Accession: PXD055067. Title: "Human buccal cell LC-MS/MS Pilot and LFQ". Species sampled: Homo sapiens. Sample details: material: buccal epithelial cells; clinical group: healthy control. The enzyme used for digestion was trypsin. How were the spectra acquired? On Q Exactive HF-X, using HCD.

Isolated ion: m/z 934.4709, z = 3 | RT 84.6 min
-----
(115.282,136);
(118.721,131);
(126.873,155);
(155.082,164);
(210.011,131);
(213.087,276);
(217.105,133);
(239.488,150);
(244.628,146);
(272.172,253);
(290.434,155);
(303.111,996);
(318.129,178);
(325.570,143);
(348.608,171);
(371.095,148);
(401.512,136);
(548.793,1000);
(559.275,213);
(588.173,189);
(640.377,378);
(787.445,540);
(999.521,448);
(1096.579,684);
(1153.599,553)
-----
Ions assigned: 272.172 is y2; 640.377 is y6; 787.445 is y7; 999.521 is y9; 1096.579 is y10; 548.793 is y10^2+; 1153.599 is y11; 318.129 is b3; 559.275 is b5; 155.082 is internal GP; 213.087 is internal PD
Shortlist:
1. TDTLQIEDFLEETLGPPDFPSLAPR, probability 90%
Precursor mass error: +3.6 ppm; Cleavages seen: 8 of 24; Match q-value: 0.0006; Source protein: Chloride intracellular channel protein 3 (CLIC3, O95833); Species: Homo sapiens; Measured neutral mass: 2800.391 Da